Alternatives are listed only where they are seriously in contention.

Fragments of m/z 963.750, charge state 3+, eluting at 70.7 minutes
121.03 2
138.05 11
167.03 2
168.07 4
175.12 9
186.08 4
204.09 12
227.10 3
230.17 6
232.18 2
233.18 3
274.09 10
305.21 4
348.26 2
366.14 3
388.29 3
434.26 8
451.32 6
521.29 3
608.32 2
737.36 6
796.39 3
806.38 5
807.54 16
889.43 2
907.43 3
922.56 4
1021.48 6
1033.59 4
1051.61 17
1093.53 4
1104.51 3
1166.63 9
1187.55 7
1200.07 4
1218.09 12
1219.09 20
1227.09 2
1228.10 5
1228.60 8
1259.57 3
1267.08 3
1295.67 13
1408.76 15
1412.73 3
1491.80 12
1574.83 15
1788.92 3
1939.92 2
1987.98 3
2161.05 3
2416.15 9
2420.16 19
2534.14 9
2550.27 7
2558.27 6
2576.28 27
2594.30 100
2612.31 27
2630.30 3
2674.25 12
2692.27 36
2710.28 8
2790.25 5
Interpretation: (tmtpro)-ESSES(ph)TNT(ph)T(ph)IEDEDTK(tmtpro)VR, probability 80% / (tmtpro)-ESSEST(ph)NT(ph)T(ph)IEDEDTK(tmtpro)VR, probability 15%
Same sequence; the site is what is uncertain.
Protein match: Calcium/calmodulin-dependent protein kinase type II subunit alpha (Camk2a, P11275); Position in protein: 329-346; Protein's organism: Rattus norvegicus; Neutral mass: 2888.228 Da
Marked peaks for the first candidate: 175.12 is y1, 305.21 is tag ion, 434.26 is b1, 521.29 is b2, 608.32 is b3, 737.36 is b4, 806.38 is b5-H3PO4, 807.54 is y4, 907.43 is b6-H3PO4, 922.56 is y5, 1021.48 is b7-H3PO4, 1033.59 is y6-H2O, 1051.61 is y6, 1166.63 is y7, 1295.67 is y8, 1408.76 is y9, 1491.80 is y10-H3PO4

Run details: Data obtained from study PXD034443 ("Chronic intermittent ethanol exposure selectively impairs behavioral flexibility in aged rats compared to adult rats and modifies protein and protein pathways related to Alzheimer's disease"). Organism of origin: Rattus norvegicus. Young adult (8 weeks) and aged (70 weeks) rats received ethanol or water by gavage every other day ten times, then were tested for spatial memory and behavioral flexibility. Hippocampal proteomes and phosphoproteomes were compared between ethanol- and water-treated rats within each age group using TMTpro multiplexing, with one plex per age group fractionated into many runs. Conditions of this sample: material: hippocampus; time: aged (70 weeks old at start); extract: phosphopeptide enrichment; tmt mix: ethanol gavage and water gavage rats; fraction: 11. Proteins were subjected to digestion with trypsin. Instrument = Q Exactive HF.